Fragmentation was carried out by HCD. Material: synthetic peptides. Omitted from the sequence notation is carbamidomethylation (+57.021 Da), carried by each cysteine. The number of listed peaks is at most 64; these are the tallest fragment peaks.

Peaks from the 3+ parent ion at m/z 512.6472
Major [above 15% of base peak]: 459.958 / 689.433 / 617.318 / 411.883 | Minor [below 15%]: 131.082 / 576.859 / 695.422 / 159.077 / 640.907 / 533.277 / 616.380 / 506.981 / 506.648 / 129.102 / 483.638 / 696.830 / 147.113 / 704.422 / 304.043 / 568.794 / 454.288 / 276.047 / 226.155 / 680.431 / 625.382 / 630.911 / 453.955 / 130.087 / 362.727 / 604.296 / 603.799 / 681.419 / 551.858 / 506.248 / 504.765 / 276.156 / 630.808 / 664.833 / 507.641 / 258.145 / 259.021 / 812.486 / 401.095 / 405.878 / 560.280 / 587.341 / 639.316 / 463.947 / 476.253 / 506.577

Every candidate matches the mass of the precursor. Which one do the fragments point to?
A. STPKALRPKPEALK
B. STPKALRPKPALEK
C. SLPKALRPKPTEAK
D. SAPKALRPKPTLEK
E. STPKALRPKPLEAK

Candidate D. The counts of b and y ions that match are 2 for A, 3 for B, 2 for C, 10 for D and 2 for E.

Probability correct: 99%
Marked peaks: 459.958 -> y12+++, 689.433 -> y12++, 131.082 -> a2, 576.859 -> y10++, 695.422 -> b13++, 159.077 -> b2, 640.907 -> y11++, 506.981 -> prec-H2O+++ 13C, 506.648 -> prec-H2O+++, 129.102 -> y1-H2O, 483.638 -> y13+++, 147.113 -> y1, 680.431 -> y12-H2O++, 130.087 -> y1-NH3, 362.727 -> b7++, 276.156 -> y2, 258.145 -> y2-H2O, 812.486 -> y7, 587.341 -> y5